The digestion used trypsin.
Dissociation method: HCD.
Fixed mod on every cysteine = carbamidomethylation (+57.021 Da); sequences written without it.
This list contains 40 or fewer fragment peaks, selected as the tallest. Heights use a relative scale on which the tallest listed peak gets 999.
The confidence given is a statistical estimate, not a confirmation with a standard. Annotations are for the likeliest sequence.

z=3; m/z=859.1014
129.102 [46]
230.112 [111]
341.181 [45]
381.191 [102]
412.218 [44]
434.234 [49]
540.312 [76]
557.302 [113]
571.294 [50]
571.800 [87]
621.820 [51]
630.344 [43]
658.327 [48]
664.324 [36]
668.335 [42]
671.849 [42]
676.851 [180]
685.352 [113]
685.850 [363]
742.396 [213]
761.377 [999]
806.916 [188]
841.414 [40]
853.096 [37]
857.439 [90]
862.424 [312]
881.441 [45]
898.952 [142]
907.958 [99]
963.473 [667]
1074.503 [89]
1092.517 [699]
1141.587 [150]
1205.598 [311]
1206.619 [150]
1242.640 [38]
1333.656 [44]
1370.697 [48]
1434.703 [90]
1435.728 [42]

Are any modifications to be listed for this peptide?
Yes, it has deamidation on N8.

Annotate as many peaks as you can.
434.234 y4
664.324 y6
761.377 y7
381.191 y7²⁺
862.424 y8
963.473 y9
1092.517 y10
1205.598 y11
1333.656 y12
1434.703 y13
341.181 b3
412.218 b4
540.312 b5
881.441 b8
1141.587 b10
571.294 b10²⁺
1242.640 b11
621.820 b11²⁺
1370.697 b12
685.850 b12²⁺
742.396 b13²⁺
806.916 b14²⁺
857.439 b15²⁺
907.958 b16²⁺
1074.503 y10-H2O
658.327 y12-H2O²⁺
898.952 b16-H2O²⁺
853.096 parent-H2O³⁺
230.112 TQ internal

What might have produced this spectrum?
KPDAKPEN[Deamidated]FITQIETTPTETASR (99%)